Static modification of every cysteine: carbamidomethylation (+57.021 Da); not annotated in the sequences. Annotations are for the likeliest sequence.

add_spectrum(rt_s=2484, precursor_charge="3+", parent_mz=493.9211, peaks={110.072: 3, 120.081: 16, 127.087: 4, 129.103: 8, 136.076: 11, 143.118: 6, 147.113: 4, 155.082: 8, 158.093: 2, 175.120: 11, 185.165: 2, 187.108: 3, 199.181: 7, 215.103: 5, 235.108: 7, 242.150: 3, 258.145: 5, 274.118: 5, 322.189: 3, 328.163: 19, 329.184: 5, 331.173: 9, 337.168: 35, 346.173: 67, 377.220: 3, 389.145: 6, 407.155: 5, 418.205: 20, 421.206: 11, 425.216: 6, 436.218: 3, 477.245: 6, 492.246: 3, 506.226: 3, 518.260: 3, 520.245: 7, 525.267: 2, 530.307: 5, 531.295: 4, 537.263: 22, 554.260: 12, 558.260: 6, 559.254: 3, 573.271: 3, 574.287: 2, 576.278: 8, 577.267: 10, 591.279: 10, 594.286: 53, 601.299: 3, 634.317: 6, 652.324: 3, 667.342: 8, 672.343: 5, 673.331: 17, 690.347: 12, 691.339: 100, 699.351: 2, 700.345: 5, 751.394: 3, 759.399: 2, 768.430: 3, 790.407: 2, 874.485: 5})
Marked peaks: 120.08: Imm-F | 127.09: int PG-CO | 155.08: int PG | 158.09: y1-NH3 | 175.12: y1 | 187.11: a2 | 215.10: b2 | 235.11: int FS | 242.15: int GIA | 258.15: int SGI | 329.18: int SGIA | 331.17: y3-H2O | 337.17: y7-H2O(2+) | 346.17: y7(2+) | 407.16: int DFSG | 418.21: y4-H2O | 436.22: y4 | 506.23: b5 | 537.26: y5 | 576.28: y6-H2O | 594.29: y6 | 601.30: b6-H2O | 672.34: b7-H2O | 673.33: y7-H2O | 690.35: b7 | 691.34: y7 | 790.41: y8
Candidates:
  VDFSGIAVPGTSSSR 99%
PTMs: none
Molecular formula: C63H102N18O23
Calculated monoisotopic mass: 1478.7365 Da
Backbone bonds with an ion: 8 of 14
Source protein: Protein DDI1 homolog 1 (DDI1, Q8WTU0)
Protein positions: 94-108
Protein's organism: Homo sapiens
Observed mass: 1478.741 Da
Order taken from the database: V1-D2, F3-G5, I6-A7

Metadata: Organism: Homo sapiens. Peptides were produced with trypsin as the protease. Acquired with HCD fragmentation.